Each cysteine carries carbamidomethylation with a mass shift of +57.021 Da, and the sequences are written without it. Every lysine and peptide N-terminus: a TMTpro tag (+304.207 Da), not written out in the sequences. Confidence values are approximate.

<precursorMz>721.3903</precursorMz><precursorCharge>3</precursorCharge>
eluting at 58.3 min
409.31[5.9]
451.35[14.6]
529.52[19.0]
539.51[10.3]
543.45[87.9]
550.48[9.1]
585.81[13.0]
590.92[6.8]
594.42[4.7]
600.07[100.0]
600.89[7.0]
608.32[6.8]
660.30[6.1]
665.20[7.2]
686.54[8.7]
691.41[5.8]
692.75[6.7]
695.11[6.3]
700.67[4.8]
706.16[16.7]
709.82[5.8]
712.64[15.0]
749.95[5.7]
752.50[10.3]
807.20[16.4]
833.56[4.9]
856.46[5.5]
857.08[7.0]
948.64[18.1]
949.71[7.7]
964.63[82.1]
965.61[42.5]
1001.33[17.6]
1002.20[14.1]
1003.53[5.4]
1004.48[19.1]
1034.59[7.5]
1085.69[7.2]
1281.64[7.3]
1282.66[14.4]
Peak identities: y1 +K at 451.35, y2 +V at 550.48, y4 +SD at 752.50, y6 +PD at 964.63, y7^2+ +L at 539.51, b5 at 833.56, b6 +D at 948.64, b7 +H at 1085.69, b7^2+ at 543.45, b8^2+ +L at 600.07, b10^2+ +PD at 706.16, b12^2+ +SD at 807.20, b8-H2O^2+ at 590.92, b6 iso1 at 949.71, y6 iso1 at 965.61
Possible identities:
1. ESQALDHLPDSDVK, 0.99
Molecular formula: C81[13C]14H154N20[15N]4O32; Theoretical neutral mass: 2161.1512 Da; Share of listed intensity explained: 66%; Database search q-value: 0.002; Termini: one end was not made by the enzyme; Order not shown by the fragments: E1-L5, P9-D10, S11-D12

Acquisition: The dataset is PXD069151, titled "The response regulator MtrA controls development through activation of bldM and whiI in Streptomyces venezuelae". This sample is of Streptomyces venezuelae origin. Experimental condition: strain: NRRL B-65442; material: mycelium from agar colonies; time: 5 days; mixed channels: wild type and mtrA deletion, each on MYM agar and R2YE agar; genome: NZ_CP018074.1. The proteins had been digested by trypsin. Instrument = Orbitrap Eclipse; fragmentation = CID. MS2 resolution: low (0.5 m/z tolerance).